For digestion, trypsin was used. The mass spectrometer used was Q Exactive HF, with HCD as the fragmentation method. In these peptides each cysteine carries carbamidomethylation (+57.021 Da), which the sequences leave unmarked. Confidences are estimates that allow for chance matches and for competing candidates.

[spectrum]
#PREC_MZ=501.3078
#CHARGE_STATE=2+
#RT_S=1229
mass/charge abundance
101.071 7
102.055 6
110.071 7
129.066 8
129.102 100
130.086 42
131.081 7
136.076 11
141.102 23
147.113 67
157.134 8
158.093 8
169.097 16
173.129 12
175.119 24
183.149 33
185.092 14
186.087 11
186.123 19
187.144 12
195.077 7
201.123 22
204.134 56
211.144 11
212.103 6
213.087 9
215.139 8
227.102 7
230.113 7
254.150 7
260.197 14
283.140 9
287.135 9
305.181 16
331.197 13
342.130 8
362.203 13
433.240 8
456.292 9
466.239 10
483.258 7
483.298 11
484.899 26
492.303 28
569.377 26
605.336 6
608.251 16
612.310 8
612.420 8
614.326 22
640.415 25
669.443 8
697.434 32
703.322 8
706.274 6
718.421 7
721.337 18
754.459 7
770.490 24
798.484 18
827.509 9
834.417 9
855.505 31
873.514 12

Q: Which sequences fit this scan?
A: RVVTLAGTGK [near certain]

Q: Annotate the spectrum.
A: 129.102 [y1-H2O] | 147.113 [y1] | 204.134 [y2] | 130.086 [y1-NH3] | 697.434 [b7] | 855.505 [b9] | 492.303 [precursor-H2O++] | 569.377 [b5] | 640.415 [b6] | 770.490 [a8] | 186.123 [y2-H2O] | 798.484 [b8] | 305.181 [y3] | 362.203 [y4] | 456.292 [b4] | 827.509 [a9] | 287.135 [internal-AGTG] | 433.240 [y5] | 669.443 [a7] | 612.420 [a6] | 230.113 [internal-AGT] | 212.103 [internal-AGT-H2O]

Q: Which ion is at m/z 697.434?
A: m/z 697.434 corresponds to b7, i.e. the first 7 residues (RVVTLAG), charge 1+.